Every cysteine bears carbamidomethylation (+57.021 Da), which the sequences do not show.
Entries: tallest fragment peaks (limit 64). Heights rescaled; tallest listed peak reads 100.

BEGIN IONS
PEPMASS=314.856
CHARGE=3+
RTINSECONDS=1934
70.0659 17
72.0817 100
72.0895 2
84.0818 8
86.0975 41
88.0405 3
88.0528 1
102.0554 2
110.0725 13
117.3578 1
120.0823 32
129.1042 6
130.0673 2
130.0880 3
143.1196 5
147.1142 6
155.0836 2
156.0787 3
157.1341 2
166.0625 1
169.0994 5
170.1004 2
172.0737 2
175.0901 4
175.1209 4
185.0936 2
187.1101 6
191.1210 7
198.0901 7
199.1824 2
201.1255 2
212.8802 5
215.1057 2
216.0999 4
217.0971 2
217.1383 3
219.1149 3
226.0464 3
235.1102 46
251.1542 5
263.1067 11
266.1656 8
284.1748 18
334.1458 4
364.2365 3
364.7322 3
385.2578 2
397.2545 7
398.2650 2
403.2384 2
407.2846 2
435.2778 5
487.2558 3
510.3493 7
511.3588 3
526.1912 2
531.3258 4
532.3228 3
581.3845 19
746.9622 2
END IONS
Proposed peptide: VDFALIHK
ID confidence: high
Also possible: none
Modifications: none
Elemental formula: C45H71N11O11
Calculated monoisotopic mass: 941.5335 Da
Backbone bonds with an ion: 6 of 7
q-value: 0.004
Measured neutral mass: 941.546 Da
Fragment matches: imm V (72.0817), imm K-NH3 (84.0818), imm L/I (86.0975), imm D (88.0405), imm H (110.0725), imm F (120.0823), y1-H2O (129.1042), y1-NH3 (130.0880), y1 (147.1142), a2 (187.1101), FA-CO internal (191.1210), b2 (215.1057), FA internal (219.1149), DF-CO internal (235.1102), IH internal (251.1542), DF internal (263.1067), y2-H2O (266.1656), y2 (284.1748), DFA internal (334.1458), LIH internal (364.2365), y6²⁺ (364.7322), y3 (397.2545), ALIH internal (435.2778), y4 (510.3493), y5 (581.3845)

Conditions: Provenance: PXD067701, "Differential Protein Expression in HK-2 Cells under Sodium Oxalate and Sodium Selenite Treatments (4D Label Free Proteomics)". Material from Homo sapiens was analysed. Sample conditions: strain: HK-2; material: cells. Digestion of the proteins employed trypsin. Note that the data were acquired on Q Exactive with HCD fragmentation.